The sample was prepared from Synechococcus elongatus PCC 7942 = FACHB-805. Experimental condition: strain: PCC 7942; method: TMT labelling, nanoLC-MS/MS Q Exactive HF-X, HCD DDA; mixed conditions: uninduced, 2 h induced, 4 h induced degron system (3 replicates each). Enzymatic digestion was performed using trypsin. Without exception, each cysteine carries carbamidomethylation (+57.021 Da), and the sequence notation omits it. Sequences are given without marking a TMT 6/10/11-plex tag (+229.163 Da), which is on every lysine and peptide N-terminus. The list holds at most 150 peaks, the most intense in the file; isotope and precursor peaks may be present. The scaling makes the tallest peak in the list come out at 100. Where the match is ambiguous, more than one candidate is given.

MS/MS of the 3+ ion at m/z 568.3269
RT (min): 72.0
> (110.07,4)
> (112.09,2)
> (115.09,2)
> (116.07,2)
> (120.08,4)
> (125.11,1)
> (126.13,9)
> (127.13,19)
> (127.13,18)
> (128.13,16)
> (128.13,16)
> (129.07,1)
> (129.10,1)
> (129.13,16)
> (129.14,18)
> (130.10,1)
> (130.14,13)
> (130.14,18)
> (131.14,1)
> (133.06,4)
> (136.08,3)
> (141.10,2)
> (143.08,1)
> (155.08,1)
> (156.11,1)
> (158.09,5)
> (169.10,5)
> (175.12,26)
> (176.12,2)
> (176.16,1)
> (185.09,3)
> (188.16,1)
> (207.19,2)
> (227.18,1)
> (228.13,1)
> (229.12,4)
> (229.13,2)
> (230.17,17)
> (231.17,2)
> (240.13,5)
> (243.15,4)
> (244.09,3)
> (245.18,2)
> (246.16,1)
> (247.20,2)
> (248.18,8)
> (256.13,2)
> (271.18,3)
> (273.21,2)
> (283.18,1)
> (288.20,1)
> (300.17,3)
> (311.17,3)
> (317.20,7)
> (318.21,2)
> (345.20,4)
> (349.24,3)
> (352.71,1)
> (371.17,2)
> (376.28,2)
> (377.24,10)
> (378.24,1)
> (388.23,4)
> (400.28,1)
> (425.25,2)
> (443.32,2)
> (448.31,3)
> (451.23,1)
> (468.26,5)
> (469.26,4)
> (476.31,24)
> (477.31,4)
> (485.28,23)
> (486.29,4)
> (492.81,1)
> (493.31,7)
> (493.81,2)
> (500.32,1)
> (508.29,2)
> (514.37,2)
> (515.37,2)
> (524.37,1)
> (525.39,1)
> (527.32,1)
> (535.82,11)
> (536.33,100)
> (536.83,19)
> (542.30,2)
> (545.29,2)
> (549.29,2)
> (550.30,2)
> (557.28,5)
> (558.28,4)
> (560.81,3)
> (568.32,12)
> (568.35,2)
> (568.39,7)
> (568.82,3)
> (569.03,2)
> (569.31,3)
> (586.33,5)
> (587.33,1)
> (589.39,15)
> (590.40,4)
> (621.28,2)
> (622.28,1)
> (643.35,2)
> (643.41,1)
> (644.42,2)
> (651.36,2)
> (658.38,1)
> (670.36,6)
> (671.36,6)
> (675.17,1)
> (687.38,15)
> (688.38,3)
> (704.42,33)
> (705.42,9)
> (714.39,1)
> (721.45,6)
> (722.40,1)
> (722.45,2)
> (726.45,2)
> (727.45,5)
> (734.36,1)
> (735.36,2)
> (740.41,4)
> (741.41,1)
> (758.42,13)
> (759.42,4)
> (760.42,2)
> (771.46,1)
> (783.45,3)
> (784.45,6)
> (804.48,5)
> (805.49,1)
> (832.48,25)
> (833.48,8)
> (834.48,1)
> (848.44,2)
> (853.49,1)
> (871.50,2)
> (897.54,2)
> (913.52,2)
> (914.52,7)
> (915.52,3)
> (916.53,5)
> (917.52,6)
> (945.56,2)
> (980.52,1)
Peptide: FVLDQLATTPAAAR
Conf.: firm
Mods: only the fixed ones
Molecular formula: C74[13C]4H128N19[15N]O22
Calculated mass: 1701.9617 Da
Error: -1.6 ppm
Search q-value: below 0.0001
Protein's organism: Synechococcus elongatus
Neutral mass: 1701.959 Da
Residues the ladder does not order: none
Peaks accounted for: 112.09 -> Imm-R-NH3, 115.09 -> int AA-CO, 120.08 -> Imm-F, 126.13 -> tag reporter, 127.13 -> tag reporter, 127.13 -> tag reporter, 128.13 -> tag reporter, 128.13 -> tag reporter, 129.13 -> tag reporter, 129.14 -> tag reporter, 130.14 -> tag reporter, 130.14 -> tag reporter, 131.14 -> tag reporter, 141.10 -> int PA-CO, 143.08 -> int AA, 158.09 -> y1-NH3, 169.10 -> int PA, 175.12 -> y1, 176.12 -> y1 isotope, 229.12 -> int LD, 229.13 -> y2-NH3, 230.17 -> intact tag, 231.17 -> intact tag isotope, 240.13 -> int PAA, 243.15 -> y5^2, 244.09 -> int DQ, 246.16 -> y2, 300.17 -> y3-NH3, 311.17 -> int PAAA, 349.24 -> a1, 377.24 -> b1, 378.24 -> b1 isotope, 388.23 -> y4, 448.31 -> a2, 468.26 -> y5-NH3, 476.31 -> b2, 477.31 -> b2 isotope, 485.28 -> y5, 486.29 -> y5 isotope, 549.29 -> y11-NH3^2, 586.33 -> y6, 587.33 -> y6 isotope, 589.39 -> b3, 590.40 -> b3 isotope, 687.38 -> y7, 688.38 -> y7 isotope, 704.42 -> b4, 705.42 -> b4 isotope, 740.41 -> y8-H2O, 741.41 -> y8-H2O isotope, 758.42 -> y8, 759.42 -> y8 isotope, 760.42 -> y8 2nd isotope, 804.48 -> a5, 805.49 -> a5 isotope, 832.48 -> b5, 833.48 -> b5 isotope, 834.48 -> b5 2nd isotope, 853.49 -> y9-H2O, 871.50 -> y9, 945.56 -> b6
Probably mixed in: DM(ox)EIILR (2+), giving 288.20 -> y2, 514.37 -> y4, 621.28 -> b3, 643.41 -> y5, 734.36 -> b4